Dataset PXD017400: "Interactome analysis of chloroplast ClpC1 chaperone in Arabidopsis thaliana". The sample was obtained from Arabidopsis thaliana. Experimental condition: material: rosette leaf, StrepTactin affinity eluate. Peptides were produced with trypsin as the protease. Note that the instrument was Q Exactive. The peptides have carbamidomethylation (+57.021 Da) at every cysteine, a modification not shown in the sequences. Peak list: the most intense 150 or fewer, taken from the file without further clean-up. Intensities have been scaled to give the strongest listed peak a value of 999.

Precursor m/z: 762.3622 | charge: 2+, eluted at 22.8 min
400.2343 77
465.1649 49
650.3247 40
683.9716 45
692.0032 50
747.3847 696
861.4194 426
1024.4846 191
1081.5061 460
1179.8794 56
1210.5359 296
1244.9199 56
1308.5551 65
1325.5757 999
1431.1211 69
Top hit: VVDEGYNPSYGARP
Reliability: 0.99
Modifications: none
Elemental formula: C67H98N18O23
Calculated monoisotopic mass: 1522.7052 Da
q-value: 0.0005
Order not fixed by the main ion series: S9-Y10, G11-P14
Ions assigned:
1325.58: y12
747.38: y7
1081.51: y10
861.42: y8
1210.54: y11
1024.48: y9
400.23: y4
1308.56: y12-NH3
465.16: int. DEGY
650.32: y6